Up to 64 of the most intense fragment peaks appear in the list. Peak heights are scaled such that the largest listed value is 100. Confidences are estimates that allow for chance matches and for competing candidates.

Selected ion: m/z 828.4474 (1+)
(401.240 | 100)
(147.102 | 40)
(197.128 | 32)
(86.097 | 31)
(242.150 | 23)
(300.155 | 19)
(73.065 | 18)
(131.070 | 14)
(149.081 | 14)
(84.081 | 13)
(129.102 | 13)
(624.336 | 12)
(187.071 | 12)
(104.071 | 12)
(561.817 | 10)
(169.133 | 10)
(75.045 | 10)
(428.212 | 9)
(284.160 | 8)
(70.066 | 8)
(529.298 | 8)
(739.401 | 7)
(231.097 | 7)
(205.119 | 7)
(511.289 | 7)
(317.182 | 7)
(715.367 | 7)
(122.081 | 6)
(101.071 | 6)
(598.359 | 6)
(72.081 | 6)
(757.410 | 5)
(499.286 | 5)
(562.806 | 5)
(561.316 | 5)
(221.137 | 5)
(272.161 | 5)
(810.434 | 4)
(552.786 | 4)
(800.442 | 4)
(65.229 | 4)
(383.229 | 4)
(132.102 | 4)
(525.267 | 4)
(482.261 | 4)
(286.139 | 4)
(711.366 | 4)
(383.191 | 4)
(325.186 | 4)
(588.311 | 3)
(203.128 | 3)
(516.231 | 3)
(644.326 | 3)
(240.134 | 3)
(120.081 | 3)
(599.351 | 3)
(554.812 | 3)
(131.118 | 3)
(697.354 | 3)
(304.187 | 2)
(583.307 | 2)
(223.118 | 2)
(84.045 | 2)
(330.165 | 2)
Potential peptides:
- GEIQPVSV [0.99]
PTMs: none
Molecular formula: C36H61N9O13
Precursor error: +1.5 ppm
Bond coverage: 6 of 7
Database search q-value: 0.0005
Organism: Homo sapiens
Neutral mass: 827.440 Da
Order not fixed by the main ion series: G1-E2
Identified fragments: 205.119 y2 +SV | 304.187 y3 +V | 401.240 y4 +P | 529.298 y5 +Q | 187.071 b2 +GE | 300.155 b3 +I | 428.212 b4 +Q | 525.267 b5 +P | 624.336 b6 +V | 711.366 b7 +S | 383.229 y4-H2O | 511.289 y5-H2O | 272.161 a3 | 810.434 p-H2O | 169.133 internal PV-CO | 197.128 internal PV | 242.150 internal IQ | 284.160 internal PVS | 325.186 internal QPV | 70.066 P immonium | 72.081 V immonium | 84.045 E-H2O immonium | 86.097 L/I immonium | 101.071 Q immonium

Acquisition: Sampled organism(s): Homo sapiens. Prep note: protease digestion skipped. MS2 spectra: HCD, acquired on Q Exactive.